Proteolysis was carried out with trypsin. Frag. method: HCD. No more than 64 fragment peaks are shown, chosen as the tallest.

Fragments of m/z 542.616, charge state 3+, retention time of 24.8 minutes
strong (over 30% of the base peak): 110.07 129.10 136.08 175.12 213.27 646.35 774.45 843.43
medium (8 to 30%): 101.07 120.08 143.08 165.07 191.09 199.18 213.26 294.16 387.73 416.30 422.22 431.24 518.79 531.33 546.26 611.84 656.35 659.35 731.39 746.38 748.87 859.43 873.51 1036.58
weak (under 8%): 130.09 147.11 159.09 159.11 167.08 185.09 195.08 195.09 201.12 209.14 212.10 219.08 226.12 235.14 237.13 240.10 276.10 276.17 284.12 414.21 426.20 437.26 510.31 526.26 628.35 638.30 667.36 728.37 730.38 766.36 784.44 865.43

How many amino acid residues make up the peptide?
A total of 13 residues.

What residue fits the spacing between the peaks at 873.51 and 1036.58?
The spacing of 163.07 matches tyrosine (Y), whose residue mass is 163.06.

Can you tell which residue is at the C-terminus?
It is arginine (R).

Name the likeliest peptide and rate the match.
1) M(ox)QQSVYVKDDKIR (secure, 99%)

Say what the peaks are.
175.12 y1, 416.30 y3, 531.33 y4, 646.35 y5, 774.45 y6, 387.73 y6^2, 873.51 y7, 437.26 y7^2, 1036.58 y8, 518.79 y8^2, 611.84 y10^2, 276.10 b2, 667.36 y11-NH3^2, 731.39 y12-NH3^2, 212.10 b2-CH4SO, 526.26 b5-CH4SO, 101.07 imm. Q, 136.08 imm. Y
Probable co-eluting peptide: KGHVSFKPSLDQQR (3+, m/z 542.96): 431.24 y3, 546.26 y4, 656.35 b6, 659.35 y5, 746.38 y6, 784.44 b7, 843.43 y7